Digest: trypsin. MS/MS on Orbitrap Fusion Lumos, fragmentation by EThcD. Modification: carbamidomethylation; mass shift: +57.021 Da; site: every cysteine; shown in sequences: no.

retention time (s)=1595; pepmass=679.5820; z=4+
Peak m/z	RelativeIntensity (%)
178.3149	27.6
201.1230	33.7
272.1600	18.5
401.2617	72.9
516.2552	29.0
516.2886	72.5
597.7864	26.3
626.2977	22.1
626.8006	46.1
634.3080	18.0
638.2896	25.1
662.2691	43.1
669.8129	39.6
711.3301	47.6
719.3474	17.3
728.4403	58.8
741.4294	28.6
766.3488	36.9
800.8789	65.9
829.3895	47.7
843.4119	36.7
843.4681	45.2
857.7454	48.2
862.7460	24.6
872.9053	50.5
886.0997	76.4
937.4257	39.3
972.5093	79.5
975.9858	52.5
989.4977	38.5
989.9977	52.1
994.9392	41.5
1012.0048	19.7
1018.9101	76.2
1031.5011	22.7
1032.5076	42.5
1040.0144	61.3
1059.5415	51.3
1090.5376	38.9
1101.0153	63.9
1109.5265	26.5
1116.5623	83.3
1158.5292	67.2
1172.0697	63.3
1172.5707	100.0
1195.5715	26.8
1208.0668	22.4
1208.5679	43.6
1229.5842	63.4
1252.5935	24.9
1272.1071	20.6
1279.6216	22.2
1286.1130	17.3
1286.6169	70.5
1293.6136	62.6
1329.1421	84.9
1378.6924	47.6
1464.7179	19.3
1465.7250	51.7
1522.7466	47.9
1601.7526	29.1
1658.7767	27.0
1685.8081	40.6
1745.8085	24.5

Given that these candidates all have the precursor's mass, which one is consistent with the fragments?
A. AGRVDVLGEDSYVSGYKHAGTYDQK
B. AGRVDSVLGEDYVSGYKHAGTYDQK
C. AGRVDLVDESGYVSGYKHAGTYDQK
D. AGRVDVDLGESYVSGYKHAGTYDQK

Choice C, AGRVDLVDESGYVSGYKHAGTYDQK. In terms of matched b, y, c and z ions, the counts are 34 for A, 32 for B, 40 for C and 34 for D.

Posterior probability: 99%
Peak annotations: 1172.5707: c22^2 M+1 | 1116.5623: c11 | 972.5093: c9 | 401.2617: c4 | 516.2886: c5 | 1158.5292: z21^2 | 800.8789: z14^2 | 1101.0153: z20^2 | 1229.5842: c23^2 | 1172.0697: c22^2 | 1293.6136: c24^2 | 1040.0144: c20^2 | 728.4403: c7 | 975.9858: c18^2 | 1465.7250: c14 | 1059.5415: c10 | 872.9053: z16^2 | 857.7454: z23^3 | 1522.7466: c15 | 829.3895: z15^2 | 1378.6924: c13 | 711.3301: y6 | 843.4681: c8 | 1208.5679: z22^2 M+1 | 1032.5076: z9+H | 994.9392: z18^2 | 1685.8081: c16 | 669.8129: z12^2 | 937.4257: z17^2 | 1090.5376: c21^2 | 766.3488: z7 | 843.4119: c16^2 | 1601.7526: z14+H | 516.2552: z9^2 | 1658.7767: z15+H | 1195.5715: z10+H | 597.7864: z10^2 | 638.2896: z5 | 1252.5935: z11+H | 862.7460: c24^3 | 1745.8085: z16+H | 1031.5011: z9 | 1208.0668: z22^2 | 1279.6216: c12 | 626.2977: z11^2 | 1464.7179: c14-H | 634.3080: y11^2 | 719.3474: z13^2 | 1286.1130: z23^2